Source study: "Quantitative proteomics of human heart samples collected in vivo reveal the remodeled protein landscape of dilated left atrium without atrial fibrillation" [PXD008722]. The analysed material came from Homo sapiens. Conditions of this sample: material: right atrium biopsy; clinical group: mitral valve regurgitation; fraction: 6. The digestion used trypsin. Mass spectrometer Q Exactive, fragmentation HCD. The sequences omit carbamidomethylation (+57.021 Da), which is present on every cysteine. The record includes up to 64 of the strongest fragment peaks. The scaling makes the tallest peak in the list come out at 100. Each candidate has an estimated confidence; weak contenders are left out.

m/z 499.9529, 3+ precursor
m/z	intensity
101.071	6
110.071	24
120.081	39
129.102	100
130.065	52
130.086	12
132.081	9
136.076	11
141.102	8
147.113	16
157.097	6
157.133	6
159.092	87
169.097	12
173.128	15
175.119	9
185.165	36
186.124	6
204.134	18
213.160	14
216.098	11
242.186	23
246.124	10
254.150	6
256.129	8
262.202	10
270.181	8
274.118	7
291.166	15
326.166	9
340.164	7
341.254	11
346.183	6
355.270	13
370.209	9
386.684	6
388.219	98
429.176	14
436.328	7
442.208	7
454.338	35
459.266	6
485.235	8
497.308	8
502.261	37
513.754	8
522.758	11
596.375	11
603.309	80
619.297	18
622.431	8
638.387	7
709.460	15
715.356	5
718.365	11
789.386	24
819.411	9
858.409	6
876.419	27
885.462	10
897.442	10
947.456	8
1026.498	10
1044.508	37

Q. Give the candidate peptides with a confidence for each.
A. VLKIPASWTNPSGK
Reliability: near certain, 99%

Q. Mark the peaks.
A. y1-H2O = 129.10 | y1-NH3 = 130.09 | internal PA-CO = 141.10 | y1 = 147.11 | imm. W = 159.09 | internal PA = 169.10 | a2 = 185.17 | y2-H2O = 186.12 | y2 = 204.13 | b2 = 213.16 | internal TN = 216.10 | internal LK = 242.19 | internal SW-CO = 246.12 | internal PAS = 256.13 | internal SW = 274.12 | y3 = 291.17 | b3 = 341.25 | internal LKI = 355.27 | y4-H2O = 370.21 | y7-NH3++ = 386.68 | y4 = 388.22 | b4-H2O = 436.33 | internal PASW = 442.21 | b4 = 454.34 | y5-NH3 = 485.24 | y5 = 502.26 | y10-H2O++ = 513.75 | y10++ = 522.76 | y6 = 603.31 | b6 = 622.43 | b7 = 709.46 | y7 = 789.39 | y8-H2O = 858.41 | y8 = 876.42 | y9 = 947.46 | y10-H2O = 1026.50 | y10 = 1044.51

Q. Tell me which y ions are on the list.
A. y1, y2, y3, y4, y5, y6, y7, y8, y9 and y10.

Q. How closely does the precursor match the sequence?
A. The calculated m/z equals 499.9523; accordingly, the error equals +1.2 ppm.